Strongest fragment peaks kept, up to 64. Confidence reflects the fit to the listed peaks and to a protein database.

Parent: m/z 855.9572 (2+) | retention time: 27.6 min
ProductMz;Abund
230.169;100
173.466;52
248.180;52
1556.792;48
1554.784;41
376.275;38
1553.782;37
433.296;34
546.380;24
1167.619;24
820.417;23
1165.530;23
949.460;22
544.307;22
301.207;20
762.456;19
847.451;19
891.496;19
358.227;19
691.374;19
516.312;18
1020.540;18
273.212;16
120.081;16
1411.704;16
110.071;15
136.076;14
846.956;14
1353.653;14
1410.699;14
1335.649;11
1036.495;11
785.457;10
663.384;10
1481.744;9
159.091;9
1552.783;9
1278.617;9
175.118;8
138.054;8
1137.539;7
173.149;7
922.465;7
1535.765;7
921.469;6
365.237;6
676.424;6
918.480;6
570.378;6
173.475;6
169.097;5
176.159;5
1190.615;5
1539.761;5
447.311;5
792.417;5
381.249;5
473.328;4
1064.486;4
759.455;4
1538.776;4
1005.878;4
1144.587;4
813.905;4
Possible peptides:
- (+229.16)-AGWFEESELGK(+229.16): 99%
Mods: a TMT 6/10/11-plex tag on the N-terminus and a TMT 6/10/11-plex tag on K11
Theoretical neutral mass: 1709.9030 Da
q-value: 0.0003
Species: Chaetomium thermophilum
Observed mass: 1709.900 Da
Stretches of unproven order: none
Explained peaks: {"120.081": "Imm-F", "159.091": "Imm-W", "230.169": "whole tag", "273.212": "a(1)", "301.207": "b(1)", "358.227": "b(2)", "376.275": "y(1)", "433.296": "y(2)", "516.312": "a(3)", "544.307": "b(3)", "546.380": "y(3)", "663.384": "a(4)", "691.374": "b(4)", "762.456": "y(5)", "792.417": "a(5)", "820.417": "b(5)", "846.956": "precursor-H2O^2", "847.451": "precursor-NH3^2", "891.496": "y(6)", "921.469": "a(6)", "922.465": "a(6) iso1", "949.460": "b(6)", "1020.540": "y(7)", "1036.495": "b(7)", "1137.539": "a(8)", "1165.530": "b(8)", "1278.617": "b(9)", "1335.649": "b(10)", "1410.699": "y(10)", "1411.704": "y(10) iso1"}

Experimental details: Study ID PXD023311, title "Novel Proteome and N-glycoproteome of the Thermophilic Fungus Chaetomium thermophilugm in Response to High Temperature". Sample source (organism): Thermochaetoides thermophila. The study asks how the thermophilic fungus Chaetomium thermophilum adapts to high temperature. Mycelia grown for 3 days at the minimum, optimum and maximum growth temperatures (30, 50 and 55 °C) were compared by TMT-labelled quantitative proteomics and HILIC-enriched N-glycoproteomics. The sample: strain: CGMCC 3.17990; material: mycelium; medium: CCM medium; time: 3 days growth; temperature: 30, 50 and 55 °C mixed in one TMT set; fraction: 13. Digested with trypsin. The fragmentation method was HCD, and the measurements were made on Q Exactive Plus.